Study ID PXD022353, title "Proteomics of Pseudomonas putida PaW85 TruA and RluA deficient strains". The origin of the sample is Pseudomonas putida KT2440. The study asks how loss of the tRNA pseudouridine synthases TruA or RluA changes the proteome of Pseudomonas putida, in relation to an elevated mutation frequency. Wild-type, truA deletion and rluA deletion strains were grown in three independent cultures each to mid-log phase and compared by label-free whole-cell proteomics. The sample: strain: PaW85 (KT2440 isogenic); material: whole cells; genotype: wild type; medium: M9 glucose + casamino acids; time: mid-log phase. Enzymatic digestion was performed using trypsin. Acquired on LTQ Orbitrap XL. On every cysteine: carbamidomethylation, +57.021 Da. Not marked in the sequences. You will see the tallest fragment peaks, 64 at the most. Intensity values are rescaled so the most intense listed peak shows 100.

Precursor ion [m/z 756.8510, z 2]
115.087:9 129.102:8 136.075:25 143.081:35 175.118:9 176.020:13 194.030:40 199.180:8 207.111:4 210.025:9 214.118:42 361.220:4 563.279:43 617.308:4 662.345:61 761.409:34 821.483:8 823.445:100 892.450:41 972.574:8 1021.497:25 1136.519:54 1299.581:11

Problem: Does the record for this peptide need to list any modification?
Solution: No modifications to list.

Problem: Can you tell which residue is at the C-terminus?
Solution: Arginine (R)

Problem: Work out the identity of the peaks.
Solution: 175.118 -> y1 +R, 361.220 -> y3 +SV, 563.279 -> y5 +SD, 662.345 -> y6 +V, 761.409 -> y7 +V, 892.450 -> y8 +M, 1021.497 -> y9 +E, 1136.519 -> y10 +D, 1299.581 -> y11 +Y, 143.081 -> b2 +AA, 214.118 -> b3 +A, 115.087 -> a2, 136.075 -> immonium Y

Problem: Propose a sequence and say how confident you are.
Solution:
1. AAAYDEMVVSDSVR [0.99]